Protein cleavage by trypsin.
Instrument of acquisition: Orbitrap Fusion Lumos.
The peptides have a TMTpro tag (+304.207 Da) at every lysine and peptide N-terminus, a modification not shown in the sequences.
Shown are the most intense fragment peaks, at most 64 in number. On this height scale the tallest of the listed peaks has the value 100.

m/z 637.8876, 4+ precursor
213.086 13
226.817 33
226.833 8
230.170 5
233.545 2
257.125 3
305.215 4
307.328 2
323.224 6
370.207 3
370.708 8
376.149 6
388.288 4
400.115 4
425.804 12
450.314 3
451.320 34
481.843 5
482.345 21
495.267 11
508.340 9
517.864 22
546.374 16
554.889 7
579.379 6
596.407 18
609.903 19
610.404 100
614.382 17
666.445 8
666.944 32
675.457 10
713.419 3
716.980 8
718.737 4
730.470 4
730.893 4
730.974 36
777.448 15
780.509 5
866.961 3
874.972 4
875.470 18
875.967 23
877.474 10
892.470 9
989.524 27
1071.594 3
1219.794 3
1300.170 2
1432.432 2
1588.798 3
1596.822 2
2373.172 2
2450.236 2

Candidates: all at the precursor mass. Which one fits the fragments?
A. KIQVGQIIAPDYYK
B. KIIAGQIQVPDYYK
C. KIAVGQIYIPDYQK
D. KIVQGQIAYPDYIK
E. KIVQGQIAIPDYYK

B = KIIAGQIQVPDYYK. Matched b and y ions per candidate: 8 for A, 15 for B, 3 for C, 2 for D and 8 for E.

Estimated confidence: 0.99
Fragment matches:
- 610.404: b6^2
- 730.974: b8^2
- 451.320: y1
- 666.944: b7^2
- 989.524: y5
- 517.864: b4^2
- 482.345: b3^2
- 614.382: y2
- 546.374: b5^2
- 777.448: y3
- 213.086: int. PD
- 425.804: b2^2
- 495.267: y5^2
- 892.470: y4
- 376.149: int. PDY
- 780.509: b9^2
- 305.215: tag ion
- 370.207: int. QIQ
- 1219.794: b6
- 257.125: int. AGQ